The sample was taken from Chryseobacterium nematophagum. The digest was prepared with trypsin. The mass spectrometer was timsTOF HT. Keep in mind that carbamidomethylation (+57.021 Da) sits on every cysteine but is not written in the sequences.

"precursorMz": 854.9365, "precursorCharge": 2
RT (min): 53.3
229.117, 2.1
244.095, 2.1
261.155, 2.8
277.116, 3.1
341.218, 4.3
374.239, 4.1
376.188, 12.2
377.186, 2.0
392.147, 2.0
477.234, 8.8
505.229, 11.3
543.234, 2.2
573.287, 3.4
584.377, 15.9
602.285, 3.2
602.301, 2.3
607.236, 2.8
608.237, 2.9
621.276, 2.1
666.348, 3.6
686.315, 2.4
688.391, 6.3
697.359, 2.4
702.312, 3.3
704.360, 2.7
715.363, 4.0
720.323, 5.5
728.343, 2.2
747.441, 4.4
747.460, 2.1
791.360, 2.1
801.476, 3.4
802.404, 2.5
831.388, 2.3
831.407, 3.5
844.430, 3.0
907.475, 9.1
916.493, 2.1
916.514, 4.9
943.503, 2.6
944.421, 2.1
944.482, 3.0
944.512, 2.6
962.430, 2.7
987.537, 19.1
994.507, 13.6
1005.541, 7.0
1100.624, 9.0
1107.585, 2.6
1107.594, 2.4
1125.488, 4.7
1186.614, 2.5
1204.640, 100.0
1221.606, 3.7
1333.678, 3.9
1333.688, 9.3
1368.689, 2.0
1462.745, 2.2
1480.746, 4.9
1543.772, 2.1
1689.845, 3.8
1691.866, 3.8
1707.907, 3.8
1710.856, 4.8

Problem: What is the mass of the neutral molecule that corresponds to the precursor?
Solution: Neutral mass: 1707.858 Da; formula: (m/z − 1.00728) × 2.

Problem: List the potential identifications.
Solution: LDFEPLSCYPIINK
Confidence: very high, 99%

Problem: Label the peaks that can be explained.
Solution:
261.155  y2
374.239  y3
584.377  y5
747.441  y6
907.475  y7
994.507  y8
1107.585  y9
1204.640  y10
1333.678  y11
1480.746  y12
229.117  b2
376.188  b3
505.229  b4
602.285  b5
715.363  b6
802.404  b7
962.430  b8
1125.488  b9
1186.614  y10-H2O
1462.745  y12-H2O
697.359  b6-H2O
944.421  b8-H2O
477.234  a4
277.116  internal-FE
341.218  internal-IIN
392.147  internal-DFE
Likely interfering peptide: FTDDQIADIGEEIIK, charge 2, m/z 853.93; its peaks: b5 607.236, y6 688.391, b6 720.323, b7 791.360, y7 801.476, y8 916.493, y9 987.537, y10 1100.624